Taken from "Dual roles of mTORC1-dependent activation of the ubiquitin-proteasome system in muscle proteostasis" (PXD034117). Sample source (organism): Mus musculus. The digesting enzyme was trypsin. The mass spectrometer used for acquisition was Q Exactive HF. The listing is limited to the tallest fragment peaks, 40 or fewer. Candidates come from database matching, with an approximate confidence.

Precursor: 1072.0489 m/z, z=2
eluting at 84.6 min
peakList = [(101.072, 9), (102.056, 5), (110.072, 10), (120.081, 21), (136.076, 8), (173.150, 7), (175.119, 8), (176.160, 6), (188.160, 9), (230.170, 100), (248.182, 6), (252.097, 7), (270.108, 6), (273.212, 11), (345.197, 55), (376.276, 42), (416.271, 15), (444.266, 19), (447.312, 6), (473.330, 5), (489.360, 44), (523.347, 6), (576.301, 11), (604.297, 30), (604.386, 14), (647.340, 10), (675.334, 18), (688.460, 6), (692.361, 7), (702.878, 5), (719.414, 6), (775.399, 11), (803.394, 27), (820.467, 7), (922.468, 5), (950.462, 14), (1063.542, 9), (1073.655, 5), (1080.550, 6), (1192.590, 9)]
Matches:
1) [+229.1629]-DVC[+57.0215]AQFLEMTDDK[+229.1629]L - 0.99
Molecular formula: C87[13C]8H153N19[15N]2O30S2
Theoretical neutral mass: 2142.0743 Da
Bonds covered: 12 of 13
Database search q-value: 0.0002
Source protein: WD repeat domain phosphoinositide-interacting protein 3 (Wdr45b, Q9CR39)
Protein positions: 331-344
Peak assignments: imm(Q) at 101.072, imm(E) at 102.056, imm(F) at 120.081, cleaved tag at 230.170, b1 at 345.197, a2 at 416.271, b2 at 444.266, y2 at 489.360, a3 at 576.301, b3 at 604.297, y3 at 604.386, a4 at 647.340, b4 at 675.334, y4 at 719.414, a5 at 775.399, b5 at 803.394, y5 at 820.467, a6 at 922.468, b6 at 950.462, b7 at 1063.542, y7 at 1080.550, b8 at 1192.590